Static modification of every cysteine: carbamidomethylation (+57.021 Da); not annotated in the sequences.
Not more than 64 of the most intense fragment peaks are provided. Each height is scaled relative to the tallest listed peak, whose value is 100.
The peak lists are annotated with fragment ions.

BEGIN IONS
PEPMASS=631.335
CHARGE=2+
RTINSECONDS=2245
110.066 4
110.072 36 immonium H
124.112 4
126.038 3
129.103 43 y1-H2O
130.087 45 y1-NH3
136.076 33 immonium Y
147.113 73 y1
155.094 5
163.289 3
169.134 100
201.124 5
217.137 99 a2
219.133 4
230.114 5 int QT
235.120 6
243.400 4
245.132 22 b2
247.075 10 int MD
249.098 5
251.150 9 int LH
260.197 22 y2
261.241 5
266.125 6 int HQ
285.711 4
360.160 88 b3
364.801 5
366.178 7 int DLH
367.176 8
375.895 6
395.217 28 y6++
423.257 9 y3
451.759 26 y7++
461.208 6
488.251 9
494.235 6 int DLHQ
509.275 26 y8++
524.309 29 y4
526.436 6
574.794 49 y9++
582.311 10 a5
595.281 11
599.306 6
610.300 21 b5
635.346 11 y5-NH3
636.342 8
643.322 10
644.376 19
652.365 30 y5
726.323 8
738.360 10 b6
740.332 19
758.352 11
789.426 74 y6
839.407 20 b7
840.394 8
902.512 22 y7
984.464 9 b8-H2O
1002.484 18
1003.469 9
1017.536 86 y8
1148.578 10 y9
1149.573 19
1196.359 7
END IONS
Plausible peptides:
1. LMDLHQTYLK - very high
Intensity explained: 74%
Bonds covered: 9 of 9
Protein match: Cyclin-A2 (CCNA2, P20248)
Residues: 391-400

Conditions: Biological source: Homo sapiens. Fragmentation by HCD.